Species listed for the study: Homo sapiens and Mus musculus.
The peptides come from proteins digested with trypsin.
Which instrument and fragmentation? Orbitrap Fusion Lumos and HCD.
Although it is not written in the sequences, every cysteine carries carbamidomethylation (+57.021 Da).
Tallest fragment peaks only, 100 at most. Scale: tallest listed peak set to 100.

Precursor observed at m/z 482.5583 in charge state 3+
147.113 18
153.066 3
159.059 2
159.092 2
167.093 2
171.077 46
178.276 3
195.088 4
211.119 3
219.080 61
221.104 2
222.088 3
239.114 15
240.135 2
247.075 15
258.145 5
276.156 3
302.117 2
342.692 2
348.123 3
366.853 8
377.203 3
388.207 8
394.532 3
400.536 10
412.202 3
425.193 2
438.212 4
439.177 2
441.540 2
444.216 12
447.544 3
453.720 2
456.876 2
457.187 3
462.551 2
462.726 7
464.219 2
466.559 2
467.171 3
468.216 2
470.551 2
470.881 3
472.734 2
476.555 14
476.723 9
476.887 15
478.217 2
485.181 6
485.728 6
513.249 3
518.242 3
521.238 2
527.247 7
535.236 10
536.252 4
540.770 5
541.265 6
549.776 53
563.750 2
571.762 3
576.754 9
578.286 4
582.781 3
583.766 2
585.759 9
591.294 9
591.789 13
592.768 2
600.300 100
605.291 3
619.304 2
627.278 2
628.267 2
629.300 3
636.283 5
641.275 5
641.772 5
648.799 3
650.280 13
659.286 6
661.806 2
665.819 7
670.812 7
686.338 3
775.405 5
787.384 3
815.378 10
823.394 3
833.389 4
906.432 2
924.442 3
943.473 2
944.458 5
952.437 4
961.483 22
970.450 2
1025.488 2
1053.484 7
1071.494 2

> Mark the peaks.
147.113 -> y1; 276.156 -> y2; 377.203 -> y3; 619.304 -> y5; 775.405 -> y6; 388.207 -> y6(2+); 961.483 -> y7; 549.776 -> y8(2+); 366.853 -> y8(3+); 600.300 -> y9(2+); 400.536 -> y9(3+); 665.819 -> y10(2+); 444.216 -> y10(3+); 247.075 -> b2; 348.123 -> b3; 485.181 -> b4; 478.217 -> b7(2+); 535.236 -> b8(2+); 585.759 -> b9(2+); 650.280 -> b10(2+); 258.145 -> y2-18; 943.473 -> y7-18; 944.458 -> y7-17; 472.734 -> y7-17(2+); 540.770 -> y8-18(2+); 541.265 -> y8-17(2+); 591.294 -> y9-18(2+); 591.789 -> y9-17(2+); 467.171 -> b4-18; 576.754 -> b9-18(2+); 641.275 -> b10-18(2+); 641.772 -> b10-17(2+); 219.080 -> a2; 457.187 -> a4; 476.555 -> p-18(3+); 476.887 -> p-17(3+); 211.119 -> internal TH-28; 221.104 -> internal TH-18; 239.114 -> internal TH; 425.193 -> internal THW; 159.092 -> imm W

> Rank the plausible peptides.
DMTHWRQNTEK
Conf.: 99%
Competing matches: -